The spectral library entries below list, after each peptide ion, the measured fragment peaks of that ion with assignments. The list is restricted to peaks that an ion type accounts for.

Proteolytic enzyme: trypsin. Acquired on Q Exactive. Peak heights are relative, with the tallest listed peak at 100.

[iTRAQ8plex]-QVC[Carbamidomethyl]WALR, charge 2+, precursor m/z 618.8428
101.07	11	immonium Q
112.09	17	immonium R-NH3
133.04	18	immonium C(cam)
158.09	10	y1-NH3
159.09	22	immonium W
175.12	100	y1
271.17	7	y2-NH3
288.20	24	y2
305.21	26	cleaved tag
433.26	24	b1
532.33	6	b2
545.32	9	y4
692.36	7	b3
705.34	7	y5
804.41	23	y6
ID confidence: 0.90

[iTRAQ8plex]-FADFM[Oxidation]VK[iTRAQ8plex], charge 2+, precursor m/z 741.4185
104.05	12	immonium M
424.28	30	a1
451.32	96	y1
452.27	91	b1
523.32	34	b2
550.38	22	y2
638.34	100	b3
844.48	27	y4
932.45	45	b5
959.51	7	y5
1030.55	12	y6
1031.52	26	b6
ID confidence: 0.98